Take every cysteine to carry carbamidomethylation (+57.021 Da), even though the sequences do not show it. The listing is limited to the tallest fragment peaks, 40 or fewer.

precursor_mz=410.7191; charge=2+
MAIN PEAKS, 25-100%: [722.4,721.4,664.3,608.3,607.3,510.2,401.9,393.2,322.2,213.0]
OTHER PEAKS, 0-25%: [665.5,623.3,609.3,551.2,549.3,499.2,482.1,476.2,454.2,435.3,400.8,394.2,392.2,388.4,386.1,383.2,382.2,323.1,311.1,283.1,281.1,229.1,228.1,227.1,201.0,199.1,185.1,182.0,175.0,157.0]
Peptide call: VGDNLFR (prob. 99%)
Mods: none | Monoisotopic mass: 819.4239 Da | Mass error: -0.3 ppm | Matched intensity: 39% | Bond coverage: 6 of 6 | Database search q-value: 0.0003 | Organism: Thermaerobacillus caldiproteolyticus | Order not fixed by the main ion series: none
Ions assigned: y1+ (175.0); y2+ (322.2); y3+ (435.3); y4+ (549.3); y5+ (664.3); y6+ (721.4); b2+ (157.0); b4+ (386.1); b5+ (499.2); p-H2O++ (401.9); y5+ iso1 (665.5); y6+ iso1 (722.4)

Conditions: Source organism: Thermaerobacillus caldiproteolyticus. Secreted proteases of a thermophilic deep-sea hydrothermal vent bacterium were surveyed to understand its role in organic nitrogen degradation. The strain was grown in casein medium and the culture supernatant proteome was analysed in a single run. Cleaved with trypsin. Precursors were fragmented using CID; instrument: LTQ Orbitrap Elite. MS2 resolution: low (0.5 m/z tolerance).